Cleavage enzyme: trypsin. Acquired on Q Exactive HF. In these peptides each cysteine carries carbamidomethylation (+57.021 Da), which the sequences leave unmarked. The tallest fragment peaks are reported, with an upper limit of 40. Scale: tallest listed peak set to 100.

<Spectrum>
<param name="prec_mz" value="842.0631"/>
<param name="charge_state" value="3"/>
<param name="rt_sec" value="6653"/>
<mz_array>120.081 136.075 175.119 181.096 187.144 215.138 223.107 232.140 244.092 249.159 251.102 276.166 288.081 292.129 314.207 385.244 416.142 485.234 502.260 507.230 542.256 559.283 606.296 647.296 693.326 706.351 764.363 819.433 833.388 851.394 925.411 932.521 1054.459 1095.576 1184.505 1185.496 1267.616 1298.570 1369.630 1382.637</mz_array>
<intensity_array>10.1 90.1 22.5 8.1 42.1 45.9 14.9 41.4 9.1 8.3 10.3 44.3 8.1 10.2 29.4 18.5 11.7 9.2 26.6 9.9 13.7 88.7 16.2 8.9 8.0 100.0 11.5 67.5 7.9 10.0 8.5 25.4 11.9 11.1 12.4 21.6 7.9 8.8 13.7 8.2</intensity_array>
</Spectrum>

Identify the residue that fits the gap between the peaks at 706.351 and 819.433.
A difference of 113.082 is observed; it matches leucine or isoleucine (L/I), residue mass 113.084.

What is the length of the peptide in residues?
A total of 23 residues.

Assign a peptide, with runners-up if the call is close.
  GTPAHSNVSYQDGDYLLFGPETR (0.99)

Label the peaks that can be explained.
y(6) = 706.351, Imm-Y = 136.075, y(5) = 559.283, y(7) = 819.433, y(2) = 276.166, y(4) = 502.260, y(8) = 932.521, y(1) = 175.119, int(PAHSNV) = 606.296, int(SY-CO) = 223.107, y(5)-NH3 = 542.256, int(QDGD) = 416.142, b(8) = 764.363, y(9) = 1095.576, int(SY) = 251.102, int(YQ) = 292.129, Imm-F = 120.081, b(9) = 851.394, int(PAHSN) = 507.230, y(4)-NH3 = 485.234, int(QD) = 244.092, b(7)-H2O = 647.296, y(12) = 1382.637, int(DGD) = 288.081, y(11) = 1267.616, b(9)-H2O = 833.388

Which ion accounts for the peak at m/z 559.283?
The m/z 559.283 peak is y(5), meaning the last 5 residues (GPETR), charge 1+.